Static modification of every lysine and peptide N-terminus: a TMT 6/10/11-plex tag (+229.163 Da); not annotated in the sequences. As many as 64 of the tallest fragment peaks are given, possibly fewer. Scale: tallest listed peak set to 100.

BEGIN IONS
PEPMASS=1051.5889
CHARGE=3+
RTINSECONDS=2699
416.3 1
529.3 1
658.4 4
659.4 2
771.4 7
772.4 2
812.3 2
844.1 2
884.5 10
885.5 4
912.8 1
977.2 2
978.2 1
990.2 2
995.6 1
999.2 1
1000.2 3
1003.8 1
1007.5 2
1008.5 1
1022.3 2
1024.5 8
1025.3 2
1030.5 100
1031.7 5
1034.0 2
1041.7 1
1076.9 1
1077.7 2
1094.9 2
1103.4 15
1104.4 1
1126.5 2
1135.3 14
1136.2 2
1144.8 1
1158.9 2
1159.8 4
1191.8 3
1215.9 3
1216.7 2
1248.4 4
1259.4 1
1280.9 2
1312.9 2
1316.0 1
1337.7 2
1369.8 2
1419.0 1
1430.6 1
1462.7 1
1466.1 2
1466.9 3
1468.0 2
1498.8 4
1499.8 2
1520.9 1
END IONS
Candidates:
1. SVLELIPELNEKEEAYNSLM(+15.99)K - 99%
Precursor mass error: +4.9 ppm; Bond coverage: 6 of 20; Stretches of unproven order: S1-E4, P7-E8, L9-N10, K12-K21
Ions assigned: 658.4 b4; 659.4 b4+i; 771.4 b5; 772.4 b5+i; 884.5 b6; 885.5 b6+i; 1022.3 y13²⁺; 1135.3 y15²⁺; 1191.8 y16²⁺; 1248.4 y17²⁺; 1337.7 b10; 1466.9 b11; 1468.0 b11+i

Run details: Sample species: Homo sapiens. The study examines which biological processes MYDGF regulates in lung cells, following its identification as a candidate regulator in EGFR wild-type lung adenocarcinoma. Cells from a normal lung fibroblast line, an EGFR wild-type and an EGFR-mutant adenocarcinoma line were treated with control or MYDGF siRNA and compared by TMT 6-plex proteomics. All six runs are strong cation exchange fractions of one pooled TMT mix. Digestion: trypsin. The spectra come from Orbitrap Fusion Lumos, and fragmentation was by CID. The fragment scans are low resolution (about ±0.5 m/z).